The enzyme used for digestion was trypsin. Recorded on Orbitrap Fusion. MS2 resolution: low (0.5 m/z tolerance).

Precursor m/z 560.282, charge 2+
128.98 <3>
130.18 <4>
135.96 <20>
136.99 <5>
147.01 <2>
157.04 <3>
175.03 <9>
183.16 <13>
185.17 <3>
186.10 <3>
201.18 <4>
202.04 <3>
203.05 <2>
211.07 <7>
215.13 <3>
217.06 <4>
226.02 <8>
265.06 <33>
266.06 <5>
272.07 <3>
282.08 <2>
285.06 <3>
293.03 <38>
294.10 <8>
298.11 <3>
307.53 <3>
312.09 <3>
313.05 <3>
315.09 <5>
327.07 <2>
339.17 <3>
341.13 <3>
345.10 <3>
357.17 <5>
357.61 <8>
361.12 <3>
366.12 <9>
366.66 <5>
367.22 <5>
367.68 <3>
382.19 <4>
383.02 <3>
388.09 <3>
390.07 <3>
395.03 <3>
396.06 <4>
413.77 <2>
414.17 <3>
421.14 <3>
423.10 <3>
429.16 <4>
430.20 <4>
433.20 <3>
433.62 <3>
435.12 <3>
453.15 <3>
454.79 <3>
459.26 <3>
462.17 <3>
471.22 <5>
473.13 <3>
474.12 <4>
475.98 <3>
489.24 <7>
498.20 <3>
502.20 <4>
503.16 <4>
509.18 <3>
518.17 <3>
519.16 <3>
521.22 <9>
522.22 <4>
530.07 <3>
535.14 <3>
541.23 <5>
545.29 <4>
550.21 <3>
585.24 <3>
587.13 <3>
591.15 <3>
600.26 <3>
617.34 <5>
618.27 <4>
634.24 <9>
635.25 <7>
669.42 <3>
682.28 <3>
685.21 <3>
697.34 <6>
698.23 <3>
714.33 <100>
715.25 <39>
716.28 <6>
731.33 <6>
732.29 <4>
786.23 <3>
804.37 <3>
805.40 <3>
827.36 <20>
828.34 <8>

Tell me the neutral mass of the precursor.
The calculation (m/z − 1.00728) × 2 returns 1118.549 Da.

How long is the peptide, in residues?
A total of 8 residues.

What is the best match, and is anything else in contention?
* YEIPQWQR (confident, 99%)

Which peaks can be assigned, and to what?
- 714.33: y5
- 715.25: y5 isotope
- 293.03: b2
- 265.06: a2
- 827.36: y6
- 175.03: y1
- 357.61: y5++
- 828.34: y6 isotope
- 489.24: y3
- 697.34: y5-NH3
- 617.34: y4
- 471.22: y3-H2O
- 503.16: b4
- 388.09: b3-H2O
- 157.04: y1-H2O
- 698.23: y5-NH3 isotope
- 600.26: y4-NH3